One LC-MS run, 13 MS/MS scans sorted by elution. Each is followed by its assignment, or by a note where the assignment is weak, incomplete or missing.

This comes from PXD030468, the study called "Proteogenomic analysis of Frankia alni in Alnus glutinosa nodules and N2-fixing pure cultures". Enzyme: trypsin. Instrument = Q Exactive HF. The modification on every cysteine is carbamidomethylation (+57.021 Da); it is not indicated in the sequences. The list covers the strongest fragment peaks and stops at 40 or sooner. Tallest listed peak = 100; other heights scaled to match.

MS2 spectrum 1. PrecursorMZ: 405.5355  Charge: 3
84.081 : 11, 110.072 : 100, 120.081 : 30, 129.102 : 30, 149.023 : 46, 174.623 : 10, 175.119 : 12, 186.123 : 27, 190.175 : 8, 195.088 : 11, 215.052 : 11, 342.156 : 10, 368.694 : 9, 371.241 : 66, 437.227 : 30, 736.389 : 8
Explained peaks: y1 175.119, y3 371.241, y3^2+ 186.123, y7 736.389, y7^2+ 368.694, y8^2+ 437.227, b3 342.156, GH internal 195.088, imm. H 110.072, imm. F 120.081
Peptide call: FGHHGGNHPVR
ID confidence: fairly high, 90%
Observed mass: 1213.585 Da

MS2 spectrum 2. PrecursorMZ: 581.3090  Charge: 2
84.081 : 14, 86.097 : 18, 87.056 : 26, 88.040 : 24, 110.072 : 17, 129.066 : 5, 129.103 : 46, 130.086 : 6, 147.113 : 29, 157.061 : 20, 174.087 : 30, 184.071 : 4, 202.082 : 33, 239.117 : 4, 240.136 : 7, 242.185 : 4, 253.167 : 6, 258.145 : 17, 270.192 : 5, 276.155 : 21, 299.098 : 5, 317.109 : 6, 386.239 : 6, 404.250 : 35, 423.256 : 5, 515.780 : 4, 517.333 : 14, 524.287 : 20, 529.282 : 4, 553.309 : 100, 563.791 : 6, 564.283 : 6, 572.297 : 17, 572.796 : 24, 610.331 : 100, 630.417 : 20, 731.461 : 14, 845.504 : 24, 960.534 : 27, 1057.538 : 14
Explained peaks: y1 147.113, y2 276.155, y3 404.250, y4 517.333, y5 630.417, y6 731.461, y7 845.504, y7^2+ 423.256, y8 960.534, y9^2+ 524.287, b2 202.082, b3 317.109, y1-H2O 129.103, y1-NH3 130.086, y2-H2O 258.145, y3-H2O 386.239, b2-H2O 184.071, b3-H2O 299.098, a1 87.056, a2 174.087, prec-H2O^2+ 572.297, prec-NH3^2+ 572.796, IK internal 242.185, imm. K-NH3 84.081, imm. L/I 86.097, imm. D 88.040
Peptide call: NSDNTLIKEK
ID confidence: high, 99%
Observed mass: 1160.603 Da

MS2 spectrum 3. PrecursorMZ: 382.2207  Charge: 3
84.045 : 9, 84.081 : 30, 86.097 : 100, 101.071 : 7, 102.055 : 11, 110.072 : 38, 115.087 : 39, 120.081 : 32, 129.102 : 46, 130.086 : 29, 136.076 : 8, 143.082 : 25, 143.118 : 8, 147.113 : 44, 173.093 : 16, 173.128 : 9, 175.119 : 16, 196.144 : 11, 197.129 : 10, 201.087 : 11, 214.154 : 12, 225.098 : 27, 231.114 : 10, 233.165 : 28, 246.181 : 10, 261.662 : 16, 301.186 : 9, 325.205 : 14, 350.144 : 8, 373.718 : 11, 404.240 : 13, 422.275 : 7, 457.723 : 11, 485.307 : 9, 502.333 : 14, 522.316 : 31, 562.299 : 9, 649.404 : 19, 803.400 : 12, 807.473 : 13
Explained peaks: y1 147.113, y2 246.181, y7 807.473, y7^2+ 404.240, y1-H2O 129.102, y1-NH3 130.086, a2 173.128, HPD internal 350.144, PDHVL internal 562.299, imm. K-NH3 84.081, imm. L/I 86.097, imm. H 110.072
Peptide call: LSHPDHVLVK
ID confidence: fairly high, 90%
Observed mass: 1143.640 Da

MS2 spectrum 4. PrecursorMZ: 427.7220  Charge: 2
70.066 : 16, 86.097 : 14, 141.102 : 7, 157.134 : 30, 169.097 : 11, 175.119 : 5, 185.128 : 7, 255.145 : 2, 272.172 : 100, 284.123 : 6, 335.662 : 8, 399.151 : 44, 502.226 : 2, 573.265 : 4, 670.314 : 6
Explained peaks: y1 175.119, y2 272.172, y4 502.226, y5 573.265, y6 670.314, y6^2+ 335.662, b2 185.128, y2-NH3 255.145, a2 157.134, PA-CO internal 141.102, PA internal 169.097, PAD internal 284.123, PADD internal 399.151, imm. P 70.066, imm. L/I 86.097
Peptide call: ALPADDPR
ID confidence: high, 99%
Observed mass: 853.429 Da

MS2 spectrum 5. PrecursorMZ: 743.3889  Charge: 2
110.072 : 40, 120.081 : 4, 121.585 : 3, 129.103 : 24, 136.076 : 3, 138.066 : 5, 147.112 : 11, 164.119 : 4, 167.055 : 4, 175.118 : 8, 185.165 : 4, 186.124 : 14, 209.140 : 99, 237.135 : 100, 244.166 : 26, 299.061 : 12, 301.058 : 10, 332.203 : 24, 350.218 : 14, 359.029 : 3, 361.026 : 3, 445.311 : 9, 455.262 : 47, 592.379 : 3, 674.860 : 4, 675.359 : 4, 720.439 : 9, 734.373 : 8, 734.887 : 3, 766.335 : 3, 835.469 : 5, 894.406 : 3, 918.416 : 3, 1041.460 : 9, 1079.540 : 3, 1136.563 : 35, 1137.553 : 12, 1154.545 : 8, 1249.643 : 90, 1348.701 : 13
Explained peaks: y1 147.112, y4 445.311, y5 592.379, y6 720.439, y7 835.469, y9 1079.540, y10 1136.563, y11 1249.643, y12 1348.701, y12^2+ 674.860, b2 237.135, b3 350.218, b7 766.335, b8 894.406, b9 1041.460, b10 1154.545, y1-H2O 129.103, b3-H2O 332.203, a2 209.140, prec-H2O^2+ 734.373, GK internal 186.124, imm. H 110.072, imm. F 120.081, y12^2+ iso1 675.359
Peptide call: HVIGEDDQFIGKK
ID confidence: high, 99%
Observed mass: 1484.763 Da

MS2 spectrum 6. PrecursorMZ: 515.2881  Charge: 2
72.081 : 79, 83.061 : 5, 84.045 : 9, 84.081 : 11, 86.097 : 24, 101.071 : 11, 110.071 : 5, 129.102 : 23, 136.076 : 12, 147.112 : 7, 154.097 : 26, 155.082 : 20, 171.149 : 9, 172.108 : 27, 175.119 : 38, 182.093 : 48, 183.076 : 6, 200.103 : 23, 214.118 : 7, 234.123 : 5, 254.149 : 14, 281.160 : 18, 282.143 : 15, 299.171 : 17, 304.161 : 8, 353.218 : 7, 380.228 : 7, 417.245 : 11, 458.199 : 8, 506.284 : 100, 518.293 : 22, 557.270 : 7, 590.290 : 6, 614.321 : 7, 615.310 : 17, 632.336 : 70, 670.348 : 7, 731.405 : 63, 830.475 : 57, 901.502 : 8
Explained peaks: y1 175.119, y2 304.161, y3 417.245, y4 518.293, y5 632.336, y6 731.405, y7 830.475, y8 901.502, b2 200.103, b3 299.171, y5-H2O 614.321, y5-NH3 615.310, b2-H2O 182.093, b2-NH3 183.076, b3-H2O 281.160, b3-NH3 282.143, b4-H2O 380.228, a1 101.071, a2 172.108, prec-H2O^2+ 506.284, VN internal 214.118, imm. V 72.081, imm. E-H2O 84.045, imm. L/I 86.097
Peptide call: QAVVNTLER
ID confidence: high, 99%
Observed mass: 1028.562 Da

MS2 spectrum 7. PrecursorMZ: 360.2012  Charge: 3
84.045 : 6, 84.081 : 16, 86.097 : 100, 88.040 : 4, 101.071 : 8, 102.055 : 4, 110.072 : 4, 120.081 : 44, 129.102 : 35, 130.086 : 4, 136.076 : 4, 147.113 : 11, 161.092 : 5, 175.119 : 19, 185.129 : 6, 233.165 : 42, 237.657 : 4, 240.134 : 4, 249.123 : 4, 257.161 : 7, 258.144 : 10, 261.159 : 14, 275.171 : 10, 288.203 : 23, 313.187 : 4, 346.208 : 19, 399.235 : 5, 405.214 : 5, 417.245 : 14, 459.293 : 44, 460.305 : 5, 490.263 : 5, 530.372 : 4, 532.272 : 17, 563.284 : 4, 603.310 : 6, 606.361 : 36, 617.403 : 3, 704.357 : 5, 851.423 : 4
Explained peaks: y1 175.119, y2 288.203, y3 417.245, y4 532.272, y5 603.310, y6 704.357, y7 851.423, y8^2+ 490.263, y3-H2O 399.235, FT internal 249.123, imm. E-H2O 84.045, imm. K-NH3 84.081, imm. L/I 86.097, imm. D 88.040, imm. E 102.055, imm. F 120.081
Peptide call: VKFTADELR
ID confidence: high, 99%
Observed mass: 1077.582 Da

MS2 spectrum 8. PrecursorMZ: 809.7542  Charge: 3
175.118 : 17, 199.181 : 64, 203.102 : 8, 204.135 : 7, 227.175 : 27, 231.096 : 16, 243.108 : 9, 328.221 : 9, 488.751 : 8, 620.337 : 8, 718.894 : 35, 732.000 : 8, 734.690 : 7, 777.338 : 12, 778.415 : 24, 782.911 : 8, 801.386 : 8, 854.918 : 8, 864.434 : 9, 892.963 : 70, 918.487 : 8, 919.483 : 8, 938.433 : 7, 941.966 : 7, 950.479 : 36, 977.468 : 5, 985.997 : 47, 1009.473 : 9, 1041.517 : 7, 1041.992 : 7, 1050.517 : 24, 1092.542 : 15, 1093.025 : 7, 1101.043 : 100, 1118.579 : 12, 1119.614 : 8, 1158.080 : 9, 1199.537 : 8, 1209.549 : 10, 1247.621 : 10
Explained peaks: y1 175.118, y8^2+ 488.751, y12^2+ 718.894, y13^2+ 782.911, y15^2+ 892.963, y16^2+ 950.479, y17^2+ 985.997, y18^2+ 1050.517, y19^2+ 1101.043, b2 227.175, b3 328.221, y16-NH3^2+ 941.966, y17-NH3^2+ 977.468, y18-H2O^2+ 1041.517, y18-NH3^2+ 1041.992, y19-NH3^2+ 1092.542, a2 199.181, TE-CO internal 203.102, TE internal 231.096
Peptide call: LITEADGYQPHLIAPEQGYRR
ID confidence: fairly high, 90%
Observed mass: 2426.241 Da

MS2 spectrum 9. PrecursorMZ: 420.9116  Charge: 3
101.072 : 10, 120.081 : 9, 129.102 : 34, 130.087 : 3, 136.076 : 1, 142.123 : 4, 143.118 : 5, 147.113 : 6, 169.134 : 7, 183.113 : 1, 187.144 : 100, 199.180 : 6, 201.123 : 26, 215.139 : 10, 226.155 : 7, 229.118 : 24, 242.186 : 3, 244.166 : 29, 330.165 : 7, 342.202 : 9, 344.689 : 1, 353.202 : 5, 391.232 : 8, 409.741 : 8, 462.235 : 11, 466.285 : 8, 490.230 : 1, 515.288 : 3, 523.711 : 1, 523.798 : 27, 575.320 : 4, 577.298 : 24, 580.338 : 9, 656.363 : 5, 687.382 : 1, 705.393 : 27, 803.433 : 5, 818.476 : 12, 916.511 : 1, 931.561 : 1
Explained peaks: y1 147.113, y6 705.393, y6^2+ 353.202, y7 818.476, y7^2+ 409.741, y8 931.561, y8^2+ 466.285, y9^2+ 523.798, y10^2+ 580.338, b2 215.139, b3 330.165, b6 687.382, y1-H2O 129.102, y1-NH3 130.087, y6-NH3^2+ 344.689, y9-NH3^2+ 515.288, a2 187.144, LD-CO internal 201.123, LD internal 229.118, LDL internal 342.202
Peptide call: TLDLIMILNSK
ID confidence: high, 99%
Observed mass: 1259.713 Da

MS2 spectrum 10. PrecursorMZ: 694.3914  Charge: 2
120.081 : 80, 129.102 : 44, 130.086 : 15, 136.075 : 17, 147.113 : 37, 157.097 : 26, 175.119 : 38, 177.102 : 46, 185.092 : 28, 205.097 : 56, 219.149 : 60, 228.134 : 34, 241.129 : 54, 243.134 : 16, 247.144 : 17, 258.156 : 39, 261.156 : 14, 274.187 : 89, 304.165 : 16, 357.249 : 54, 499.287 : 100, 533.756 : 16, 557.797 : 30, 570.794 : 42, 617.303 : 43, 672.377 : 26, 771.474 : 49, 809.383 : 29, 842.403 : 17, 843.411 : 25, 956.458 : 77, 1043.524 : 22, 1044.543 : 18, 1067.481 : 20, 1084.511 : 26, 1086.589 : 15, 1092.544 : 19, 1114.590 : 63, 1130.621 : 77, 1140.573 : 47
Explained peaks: y1 175.119, y2 274.187, y7 771.474, y10 1130.621, b2 258.156, b5 617.303, b10 1114.590, b10^2+ 557.797, b2-NH3 241.129, a10 1086.589, imm. F 120.081
Peptide call: TRPFDAILAEVR
ID confidence: fairly high, 90%
Observed mass: 1386.768 Da

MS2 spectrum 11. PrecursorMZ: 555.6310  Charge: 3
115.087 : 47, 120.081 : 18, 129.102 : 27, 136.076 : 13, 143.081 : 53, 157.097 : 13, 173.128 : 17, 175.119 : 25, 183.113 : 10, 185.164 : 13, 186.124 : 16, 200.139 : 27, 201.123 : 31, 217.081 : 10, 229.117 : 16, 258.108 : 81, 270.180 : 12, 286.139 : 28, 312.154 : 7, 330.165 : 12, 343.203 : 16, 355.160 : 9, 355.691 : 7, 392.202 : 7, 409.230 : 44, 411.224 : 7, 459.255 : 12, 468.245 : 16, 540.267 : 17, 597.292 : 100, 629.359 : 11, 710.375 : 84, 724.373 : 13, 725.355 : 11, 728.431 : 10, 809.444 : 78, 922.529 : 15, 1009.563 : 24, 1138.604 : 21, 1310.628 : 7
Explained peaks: y1 175.119, y3 409.230, y4 540.267, y5 597.292, y6 710.375, y6^2+ 355.691, y7 809.444, y8 922.529, y9 1009.563, y10 1138.604, b2 143.081, b3 258.108, y3-NH3 392.202, a2 115.087, GV-CO internal 129.102, GV internal 157.097, SI-CO internal 173.128, SI-H2O internal 183.113, SI internal 201.123, ES internal 217.081, DL internal 229.117, LGV internal 270.180, DLG internal 286.139, ESI-H2O internal 312.154, ESI internal 330.165
Peptide call: AADLGVESIVIGMPHR
ID confidence: high, 99%
Observed mass: 1663.871 Da

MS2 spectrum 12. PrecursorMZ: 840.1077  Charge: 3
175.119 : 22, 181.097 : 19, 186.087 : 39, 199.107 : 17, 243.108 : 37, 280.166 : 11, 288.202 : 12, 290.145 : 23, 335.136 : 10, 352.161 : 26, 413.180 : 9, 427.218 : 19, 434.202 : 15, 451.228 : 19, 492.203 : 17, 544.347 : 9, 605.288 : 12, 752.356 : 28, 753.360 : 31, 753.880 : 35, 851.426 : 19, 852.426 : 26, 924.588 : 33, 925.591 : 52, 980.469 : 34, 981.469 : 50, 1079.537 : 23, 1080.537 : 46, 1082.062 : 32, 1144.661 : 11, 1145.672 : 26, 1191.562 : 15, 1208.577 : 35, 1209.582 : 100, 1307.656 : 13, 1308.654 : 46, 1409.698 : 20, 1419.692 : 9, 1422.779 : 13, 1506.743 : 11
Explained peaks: y1 175.119, y2 288.202, y19^2+ 1082.062, b2 186.087, b3 243.108
Peptide call: NAGLPWELGLAETHQTLVANDLR
ID confidence: low, 60%
Observed mass: 2517.301 Da

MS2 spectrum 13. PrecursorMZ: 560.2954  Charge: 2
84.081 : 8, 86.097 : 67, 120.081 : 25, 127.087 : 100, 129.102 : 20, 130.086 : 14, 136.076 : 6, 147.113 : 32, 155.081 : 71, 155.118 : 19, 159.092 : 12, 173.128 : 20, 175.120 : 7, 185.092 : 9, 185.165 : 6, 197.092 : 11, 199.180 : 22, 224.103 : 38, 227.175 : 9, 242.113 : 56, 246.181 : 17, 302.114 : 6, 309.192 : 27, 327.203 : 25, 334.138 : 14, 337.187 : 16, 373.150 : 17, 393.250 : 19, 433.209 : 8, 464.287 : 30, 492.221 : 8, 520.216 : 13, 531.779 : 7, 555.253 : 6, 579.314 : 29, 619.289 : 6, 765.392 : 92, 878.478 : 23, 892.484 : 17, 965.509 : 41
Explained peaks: y1 147.113, y2 246.181, y3 393.250, y4 464.287, y5 579.314, y6 765.392, y7 878.478, y8 965.509, y9^2+ 531.779, b2 155.081, b3 242.113, y1-H2O 129.102, y1-NH3 130.086, b3-H2O 224.103, b4-H2O 337.187, a2 127.087, PS internal 185.092, WD internal 302.114, DAF internal 334.138, WDA internal 373.150, DAFV internal 433.209, WDAF internal 520.216, imm. K-NH3 84.081, imm. L/I 86.097, imm. F 120.081, imm. W 159.092
Peptide call: GPSIWDAFVK
ID confidence: high, 99%
Observed mass: 1118.576 Da